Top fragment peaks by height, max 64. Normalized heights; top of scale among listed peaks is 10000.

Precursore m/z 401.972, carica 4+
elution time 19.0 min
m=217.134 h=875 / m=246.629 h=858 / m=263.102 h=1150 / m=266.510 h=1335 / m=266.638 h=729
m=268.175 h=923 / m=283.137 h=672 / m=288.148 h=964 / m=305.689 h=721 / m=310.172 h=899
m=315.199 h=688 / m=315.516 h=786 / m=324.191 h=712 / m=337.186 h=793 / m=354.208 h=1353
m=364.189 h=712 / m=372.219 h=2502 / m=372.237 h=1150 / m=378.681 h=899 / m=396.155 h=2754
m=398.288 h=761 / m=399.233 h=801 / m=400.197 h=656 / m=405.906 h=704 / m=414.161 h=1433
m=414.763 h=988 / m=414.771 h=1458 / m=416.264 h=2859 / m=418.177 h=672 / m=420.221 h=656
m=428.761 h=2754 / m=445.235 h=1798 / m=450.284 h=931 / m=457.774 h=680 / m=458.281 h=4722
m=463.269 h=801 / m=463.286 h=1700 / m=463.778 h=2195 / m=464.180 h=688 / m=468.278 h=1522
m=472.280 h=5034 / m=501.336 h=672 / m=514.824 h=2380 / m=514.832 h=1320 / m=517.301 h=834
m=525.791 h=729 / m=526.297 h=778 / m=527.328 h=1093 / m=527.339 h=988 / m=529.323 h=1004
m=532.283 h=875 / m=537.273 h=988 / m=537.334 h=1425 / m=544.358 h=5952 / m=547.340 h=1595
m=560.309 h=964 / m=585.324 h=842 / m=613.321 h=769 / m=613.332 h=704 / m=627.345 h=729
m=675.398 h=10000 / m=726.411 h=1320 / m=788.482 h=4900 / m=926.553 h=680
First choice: QKPGGSDFLMKRLQ
Probability correct: 0.99
Not ruled out: nothing close
Modifications: none
Elemental formula: C70H117N21O20S
Calculated monoisotopic mass: 1603.8504 Da
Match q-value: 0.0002
Neutral mass: 1603.859 Da
Order taken from the database: Q1-P3, G4-S6, R12-Q14
Peak annotations: 337.186 b3-NH3+ | 354.208 b3+ | 398.288 internal-KRL | 399.233 y3-NH3+ | 400.197 b8-H2O++ | 414.161 internal-PGGSD | 416.264 y3+ | 468.278 y7++ | 525.791 y8++ | 526.297 y8++ M+1 | 527.328 y4-NH3+ | 537.273 b6-H2O+ | 544.358 y4+ | 560.309 y9-H2O++ | 675.398 y5+ | 788.482 y6+

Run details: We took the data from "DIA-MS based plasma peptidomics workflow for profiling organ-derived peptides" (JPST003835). Taxonomy: Mus musculus. Protease: none. Instrument: timsTOF HT.